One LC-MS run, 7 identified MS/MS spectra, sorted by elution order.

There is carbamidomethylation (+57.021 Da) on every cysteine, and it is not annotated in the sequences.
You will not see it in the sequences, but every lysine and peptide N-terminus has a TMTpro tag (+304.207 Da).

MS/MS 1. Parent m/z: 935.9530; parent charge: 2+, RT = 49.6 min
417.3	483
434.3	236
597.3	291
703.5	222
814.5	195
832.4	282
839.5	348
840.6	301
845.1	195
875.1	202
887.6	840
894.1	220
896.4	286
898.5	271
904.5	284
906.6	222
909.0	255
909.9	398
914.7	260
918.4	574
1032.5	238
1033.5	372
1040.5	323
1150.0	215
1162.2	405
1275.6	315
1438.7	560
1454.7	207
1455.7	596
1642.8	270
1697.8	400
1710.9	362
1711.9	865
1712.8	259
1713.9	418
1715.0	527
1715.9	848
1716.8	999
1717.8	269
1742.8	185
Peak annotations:
y3	417.3
b4	839.5
b2	597.3
y7	832.4
y9	1032.5
b1	434.3
y6	703.5
b10	1454.7
y7-H2O	814.5
First choice: EYLEAEENGDLER
Certainty: fairly high, 90%
Modified residues: only the fixed ones; Elemental formula: C73[13C]7H124N18[15N]2O31; Monoisotopic mass: 1869.8917 Da; Mass error: -0.1 ppm; Share of listed intensity explained: 17%; Residues whose order the peaks leave open: L3-E4, A5-E6, N8-D10, L11-R13

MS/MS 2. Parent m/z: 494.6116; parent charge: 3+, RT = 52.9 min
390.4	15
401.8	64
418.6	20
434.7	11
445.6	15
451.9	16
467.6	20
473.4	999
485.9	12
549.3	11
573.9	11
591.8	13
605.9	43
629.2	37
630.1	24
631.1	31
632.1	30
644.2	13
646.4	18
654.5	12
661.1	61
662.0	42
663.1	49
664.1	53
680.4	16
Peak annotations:
y6++	401.8
b7++	605.9
First choice: IM[Oxidation]DRFNLPR
Certainty: fairly high, 90%
Modified residues: oxidation on M2; Elemental formula: C59[13C]7H109N17[15N]2O17S; Monoisotopic mass: 1480.8145 Da; Mass error: -1.0 ppm; Share of listed intensity explained: 7%; Residues whose order the peaks leave open: I1-D3, R4-L7, P8-R9

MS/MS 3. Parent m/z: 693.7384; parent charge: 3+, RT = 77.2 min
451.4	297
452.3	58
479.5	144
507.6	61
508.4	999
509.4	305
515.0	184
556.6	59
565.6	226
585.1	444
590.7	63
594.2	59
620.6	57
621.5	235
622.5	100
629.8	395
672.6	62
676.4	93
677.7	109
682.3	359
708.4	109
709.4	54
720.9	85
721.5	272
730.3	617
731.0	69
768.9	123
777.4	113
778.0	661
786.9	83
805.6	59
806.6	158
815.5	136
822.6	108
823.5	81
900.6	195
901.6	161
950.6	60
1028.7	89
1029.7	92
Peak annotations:
y2	508.4
b13++	730.3
b10-H2O++	585.1
b11++	629.8
y2 13C	509.4
y1	451.4
y3	621.5
b9++	565.6
b6	900.6
b8++	515.0
b7++	479.5
y4	708.4
b12-H2O++	677.7
y5	822.6
y3 13C	622.5
b8	1028.7
y10++	590.7
y7	950.6
b10++	594.2
y5-NH3	805.6
b9-H2O++	556.6
y1 13C	452.3
b11-H2O++	620.6
y4 13C	709.4
First choice: ASPNLIGATGANSLGK
Certainty: high, 99%
Modified residues: only the fixed ones; Elemental formula: C78[13C]14H157N21[15N]4O28; Monoisotopic mass: 2078.1981 Da; Mass error: -2.3 ppm; Share of listed intensity explained: 66%; Residues whose order the peaks leave open: A1-I6

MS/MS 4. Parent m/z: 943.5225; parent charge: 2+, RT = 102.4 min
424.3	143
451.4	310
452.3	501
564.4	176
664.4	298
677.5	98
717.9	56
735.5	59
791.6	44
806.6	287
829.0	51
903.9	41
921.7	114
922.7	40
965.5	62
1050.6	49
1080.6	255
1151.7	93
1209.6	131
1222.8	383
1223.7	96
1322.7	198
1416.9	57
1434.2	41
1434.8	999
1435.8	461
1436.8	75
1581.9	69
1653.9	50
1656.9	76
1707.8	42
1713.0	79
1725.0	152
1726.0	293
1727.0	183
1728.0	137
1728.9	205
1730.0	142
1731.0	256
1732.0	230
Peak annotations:
y10	1434.8
b1	452.3
y8	1222.8
y1	451.4
b3	664.4
y4	806.6
b7	1080.6
b9	1322.7
y2	564.4
a1	424.3
b8	1209.6
y5	921.7
y3	677.5
y8 13C	1223.7
y7	1151.7
b6	965.5
b4	735.5
y10-H2O	1416.9
y10++	717.9
y6	1050.6
y5 13C	922.7
First choice: FPDATEDELLK
Certainty: high, 99%
Modified residues: only the fixed ones; Elemental formula: C73[13C]14H138N14[15N]4O27; Monoisotopic mass: 1885.0330 Da; Mass error: -1.3 ppm; Share of listed intensity explained: 63%; Residues whose order the peaks leave open: P2-D3

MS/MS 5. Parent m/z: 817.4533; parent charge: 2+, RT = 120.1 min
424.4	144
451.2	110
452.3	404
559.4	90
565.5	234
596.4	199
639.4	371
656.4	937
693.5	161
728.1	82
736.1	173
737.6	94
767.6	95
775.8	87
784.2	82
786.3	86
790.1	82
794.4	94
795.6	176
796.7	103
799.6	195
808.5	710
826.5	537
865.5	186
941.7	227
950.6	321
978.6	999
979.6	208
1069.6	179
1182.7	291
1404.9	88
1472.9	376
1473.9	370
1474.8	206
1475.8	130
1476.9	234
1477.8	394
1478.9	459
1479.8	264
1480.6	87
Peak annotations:
b6	978.6
y5	656.4
y7	826.5
b1	452.3
y5-NH3	639.4
y10	1182.7
b2	565.5
y8	941.7
b6 13C	979.6
b5	865.5
y9	1069.6
b3	693.5
a1	424.4
y4	559.4
First choice: FLQDGLPPTWR
Certainty: high, 99%
Modified residues: only the fixed ones; Elemental formula: C71[13C]7H117N17[15N]2O19; Monoisotopic mass: 1632.8949 Da; Mass error: -1.7 ppm; Share of listed intensity explained: 48%; Residues whose order the peaks leave open: P8-R11

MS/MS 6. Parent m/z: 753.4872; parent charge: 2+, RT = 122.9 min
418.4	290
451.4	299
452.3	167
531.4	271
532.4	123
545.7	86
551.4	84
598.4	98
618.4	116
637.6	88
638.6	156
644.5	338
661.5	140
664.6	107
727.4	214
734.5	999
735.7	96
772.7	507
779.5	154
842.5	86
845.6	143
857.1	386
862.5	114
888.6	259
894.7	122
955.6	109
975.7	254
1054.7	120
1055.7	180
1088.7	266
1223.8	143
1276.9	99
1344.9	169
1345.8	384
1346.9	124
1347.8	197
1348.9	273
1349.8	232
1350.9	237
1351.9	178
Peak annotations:
y3	734.5
b4	772.7
b3	644.5
y1	451.4
b1	418.4
b2	531.4
y6	1088.7
y5	975.7
b6	1055.7
y4-NH3	845.6
b2 13C	532.4
y4	862.5
y2	637.6
First choice: LILQPWK
Certainty: high, 99%
Modified residues: only the fixed ones; Elemental formula: C61[13C]14H122N12[15N]4O15; Monoisotopic mass: 1504.9627 Da; Mass error: -1.9 ppm; Share of listed intensity explained: 46%; Residues whose order the peaks leave open: none

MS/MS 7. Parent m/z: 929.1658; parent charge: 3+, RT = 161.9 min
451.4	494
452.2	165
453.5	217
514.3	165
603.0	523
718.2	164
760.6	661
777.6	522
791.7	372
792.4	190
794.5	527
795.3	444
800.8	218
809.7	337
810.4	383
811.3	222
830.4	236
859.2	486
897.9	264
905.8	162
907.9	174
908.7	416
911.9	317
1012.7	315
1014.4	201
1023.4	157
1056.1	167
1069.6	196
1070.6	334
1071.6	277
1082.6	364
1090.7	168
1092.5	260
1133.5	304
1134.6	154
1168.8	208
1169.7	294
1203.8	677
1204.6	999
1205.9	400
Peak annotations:
b9	1203.8
y4	794.5
y1	451.4
b14++	859.2
b5 or y12++	791.7
b13++	809.7
y6	1012.7
b13-H2O++	800.8
b6++	453.5
y8	1168.8
y7	1069.6
b8	1090.7
y1 13C	452.2
First choice: VNAAMNGQLPFAVVGSMDEVK
Certainty: high, 99%
Modified residues: only the fixed ones; Elemental formula: C110[13C]14H203N27[15N]4O36S2; Monoisotopic mass: 2784.4800 Da; Mass error: -1.6 ppm; Share of listed intensity explained: 33%; Residues whose order the peaks leave open: V1-N6, G7-Q8, P10-V13, S16-M17, D18-V20

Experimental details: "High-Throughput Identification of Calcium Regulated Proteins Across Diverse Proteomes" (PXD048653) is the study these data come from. This one is from Homo sapiens. Proteome integral solubility alteration (PISA) thermal stability assays were used to find proteins whose thermostability changes with calcium, across human cell lysate, yeast lysate and mouse mitochondria. In these runs, HEK293T lysates treated with EGTA, calcium, magnesium or calcium plus magnesium were heated over a 42-62 °C gradient, and the soluble fractions were TMTpro-multiplexed and fractionated. Experimental condition: strain: HEK293T; material: cell lysate, soluble fraction after heating; treatment: thermal gradient 42-62 °C (PISA); fraction: 2. Proteolysis: trypsin. Instrument = Orbitrap Eclipse; fragmentation = CID. Fragments were measured at unit resolution, so match them within 0.5 m/z.